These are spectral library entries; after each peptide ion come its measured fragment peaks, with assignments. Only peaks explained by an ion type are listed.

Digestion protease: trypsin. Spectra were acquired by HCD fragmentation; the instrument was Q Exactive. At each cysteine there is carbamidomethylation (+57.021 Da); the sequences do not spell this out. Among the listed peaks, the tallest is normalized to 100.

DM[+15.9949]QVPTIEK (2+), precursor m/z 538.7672
587.34 <30> y5
294.18 <9> y5^2
276.16 <9> y2
263.07 <13> b2
258.14 <10> y2-18
199.07 <12> b2-64
147.11 <25> y1
130.09 <15> y1-17
129.10 <47> y1-18
104.05 <11> imm(M)
102.05 <26> imm(E)
101.07 <29> imm(Q)
86.10 <100> imm(L/I)
84.08 <18> imm(K-17)
84.04 <23> imm(E-18)
P(correct): 95%

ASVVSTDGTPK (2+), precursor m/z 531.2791
804.40 <48> y8
705.33 <67> y7
687.32 <12> y7-18
402.23 <13> y4
384.22 <15> y4-18
258.14 <36> b3
244.16 <99> y2
240.13 <100> b3-18
226.15 <15> y2-18
159.08 <38> b2
147.11 <41> y1
141.07 <20> b2-18
131.08 <29> a2
130.09 <21> y1-17
129.10 <97> y1-18
84.08 <40> imm(K-17)
74.06 <29> imm(T)
P(correct): 90%